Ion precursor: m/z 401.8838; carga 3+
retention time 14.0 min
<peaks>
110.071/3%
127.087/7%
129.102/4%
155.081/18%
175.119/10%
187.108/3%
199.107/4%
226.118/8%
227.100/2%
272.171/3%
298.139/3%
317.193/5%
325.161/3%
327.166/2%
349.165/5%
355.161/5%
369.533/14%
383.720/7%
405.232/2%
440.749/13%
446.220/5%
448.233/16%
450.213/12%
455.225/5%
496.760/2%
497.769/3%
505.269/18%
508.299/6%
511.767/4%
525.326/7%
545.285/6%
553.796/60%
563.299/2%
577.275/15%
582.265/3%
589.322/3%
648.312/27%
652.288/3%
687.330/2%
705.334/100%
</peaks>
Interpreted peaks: 110.071 [H immonium], 175.119 [y1], 272.171 [y2], 298.139 [PEA internal], 369.533 [y9+++], 405.232 [y6++], 440.749 [y7++], 496.760 [y8-NH3++], 505.269 [y8++], 508.299 [y4-NH3], 525.326 [y4], 545.285 [y9-NH3++], 553.796 [y9++], 582.265 [PEAFH internal]
Suggested sequence: PPEAFHPRPR [confident, 99%]
Modified residues: none | Calculated monoisotopic mass: 1202.6309 Da | Intensity explained: 36% | Protein: Ribosomal RNA small subunit methyltransferase A (rsmA, B2UR67) | Position in protein: 181-190 | Taxon: Akkermansia muciniphila

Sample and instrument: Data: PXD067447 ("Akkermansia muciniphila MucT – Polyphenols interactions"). The sample comes from Akkermansia muciniphila ATCC BAA-835. Sample conditions: strain: MucT (ATCC BAA-835); material: cells; medium: basal medium; treatment: vehicle control; time: 21 h. Digestion of the proteins employed trypsin. Acquired on Orbitrap Exploris 480 with HCD.